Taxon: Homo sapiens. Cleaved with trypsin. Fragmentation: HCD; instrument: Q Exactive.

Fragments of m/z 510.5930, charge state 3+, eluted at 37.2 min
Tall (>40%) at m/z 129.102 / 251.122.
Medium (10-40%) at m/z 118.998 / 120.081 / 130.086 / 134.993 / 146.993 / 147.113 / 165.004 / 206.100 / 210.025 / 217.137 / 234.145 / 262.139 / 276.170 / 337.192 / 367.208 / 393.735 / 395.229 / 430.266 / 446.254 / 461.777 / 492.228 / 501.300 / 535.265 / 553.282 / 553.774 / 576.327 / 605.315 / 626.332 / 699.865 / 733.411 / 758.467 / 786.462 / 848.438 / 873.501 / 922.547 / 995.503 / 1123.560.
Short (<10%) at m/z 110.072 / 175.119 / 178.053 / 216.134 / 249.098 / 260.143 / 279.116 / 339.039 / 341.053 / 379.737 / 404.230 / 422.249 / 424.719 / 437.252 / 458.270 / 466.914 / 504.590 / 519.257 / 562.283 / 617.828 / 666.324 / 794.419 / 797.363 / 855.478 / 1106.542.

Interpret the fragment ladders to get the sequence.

Precursor neutral mass is 1528.757 Da (m/z 510.5930, charge state 3+).

y series, C-terminal end first, starting from the mass of water plus a proton (19.018):
y1 147.113: +128.095 = K
y2 262.139: +115.026 = D
y4 492.228: +230.089 = a gap that fits E + T, or M + V (order open)
y5 605.315: +113.087 = L/I
y6 733.411: +128.096 = K
y7 848.438: +115.027 = maybe D
y8 995.503: +147.065 = F
y9 1123.560: +128.057 = Q
Last y ion to MH+: 406.20 = a stretch of undetermined residues

b series read N-terminus first; origin at a proton (1.007):
b2 279.116: +278.109 = a gap that fits D + Y, or F + M (order open)
b4 535.265: +256.149 = a gap that fits K + Q (order open)
b6 797.363: +262.098 = a gap that fits D + F, or M + M (order open)

Given the precursor mass, the b ion at 279.116 and the y ion at 1123.560 break bonds that are 128.10 apart: K

Result: {278.109}KQF{115.027}KL{230.089}DK, incomplete where a mass is shown. L is written for L/I.

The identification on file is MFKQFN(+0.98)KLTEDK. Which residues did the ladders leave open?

278.109 = MF (calculated 278.109)
115.027 = N(+0.98) (calculated 115.027)
230.089 = TE (calculated 230.090)
Calculated mass 1528.760 Da; observed 1528.757 Da.

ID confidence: 99%
Marked peaks:
m/z 129.102: y1-18
m/z 251.122: a2
m/z 147.113: y1
m/z 699.865: y11^2+
m/z 262.139: y2
m/z 626.332: y10^2+
m/z 605.315: y5
m/z 120.081: F immonium
m/z 492.228: y4
m/z 130.086: y1-17
m/z 367.208: y6^2+
m/z 733.411: y6
m/z 848.438: y7
m/z 276.170: int. FK
m/z 553.774: y9-17^2+
m/z 553.282: y9-18^2+
m/z 1123.560: y9
m/z 995.503: y8
m/z 535.265: b4
m/z 1106.542: y9-17
m/z 279.116: b2
m/z 562.283: y9^2+
m/z 424.719: y7^2+
m/z 504.590: p-18^3+
m/z 797.363: b6
m/z 466.914: y11^3+
m/z 519.257: int. KQFN(+0.98)
m/z 404.230: int. FKQ